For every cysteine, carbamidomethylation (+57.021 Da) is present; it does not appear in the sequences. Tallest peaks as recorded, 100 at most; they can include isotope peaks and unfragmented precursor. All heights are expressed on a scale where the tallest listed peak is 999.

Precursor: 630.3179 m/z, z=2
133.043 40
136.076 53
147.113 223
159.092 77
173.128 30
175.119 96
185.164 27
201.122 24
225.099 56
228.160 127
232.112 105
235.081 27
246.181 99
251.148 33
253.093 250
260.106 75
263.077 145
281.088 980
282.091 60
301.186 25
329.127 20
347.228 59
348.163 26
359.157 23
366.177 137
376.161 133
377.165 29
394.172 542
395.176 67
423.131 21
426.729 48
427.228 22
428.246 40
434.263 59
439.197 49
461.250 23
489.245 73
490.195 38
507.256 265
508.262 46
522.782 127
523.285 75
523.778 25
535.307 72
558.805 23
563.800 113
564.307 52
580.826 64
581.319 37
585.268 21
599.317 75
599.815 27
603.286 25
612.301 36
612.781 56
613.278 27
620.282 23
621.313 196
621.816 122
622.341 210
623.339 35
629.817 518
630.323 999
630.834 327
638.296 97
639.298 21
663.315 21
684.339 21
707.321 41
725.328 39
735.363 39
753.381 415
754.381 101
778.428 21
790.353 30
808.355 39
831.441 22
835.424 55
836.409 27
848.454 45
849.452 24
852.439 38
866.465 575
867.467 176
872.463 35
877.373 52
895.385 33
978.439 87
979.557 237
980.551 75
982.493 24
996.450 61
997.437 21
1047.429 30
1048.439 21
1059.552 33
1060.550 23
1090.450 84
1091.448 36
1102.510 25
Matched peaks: y(1) at 147.113, y(2) at 246.181, y(3) at 347.228, y(4) at 434.263, y(5) at 535.307, y(6) at 622.341, y(7) at 753.381, y(8) at 866.465, y(9) at 979.557, y(10) 2+ at 558.805, b(2) at 281.088, b(3) at 394.172, b(4) at 507.256, b(5) at 638.296, b(6) at 725.328, y(7)-H2O at 735.363, y(8)-H2O at 848.454, b(2)-H2O at 263.077, b(3)-H2O at 376.161, b(4)-H2O at 489.245, b(5)-H2O at 620.282, b(6)-H2O at 707.321, b(9)-H2O at 996.450, a(2) at 253.093, a(3) at 366.177, precursor-H2O 2+ at 621.313, precursor 2+ at 630.323, internal TV-CO at 173.128, internal TV at 201.122, internal HL at 251.148, internal STST at 377.165, b(2) isotope at 282.091, b(3) isotope at 395.176, b(4) isotope at 508.262, precursor-H2O 2+ isotope at 621.816, y(6) isotope at 623.339, b(5) isotope at 639.298, y(7) isotope at 754.381, y(8)-H2O isotope at 849.452, y(8) isotope at 867.467
Peptide candidates: {"[Formyl]-DHLLMSTSTVK": 0.85}
Modified residues: formylation on the N-terminus | Molecular formula: C53H90N14O19S | Calculated mass: 1258.6227 Da | Precursor error: -1.2 ppm | Explained intensity: 66% | Bond coverage: 10 of 10 | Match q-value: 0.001 | Protein: Lipocalin 15 (LCN15, A0A9L0RF79) | Location: 44-54 | Precursor neutral mass: 1258.621 Da

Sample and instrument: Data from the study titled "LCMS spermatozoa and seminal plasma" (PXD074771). The material is from Equus caballus. Paired proteomic comparison of seminal plasma and spermatozoa fractions obtained from the same ejaculates of adult stallions. The aim is to compare abundance-based functional specialization between the two semen compartments. Conditions of this sample: material: seminal plasma. The peptides result from digestion with trypsin. For these measurements the instrument was Q Exactive HF and fragmentation was done by HCD.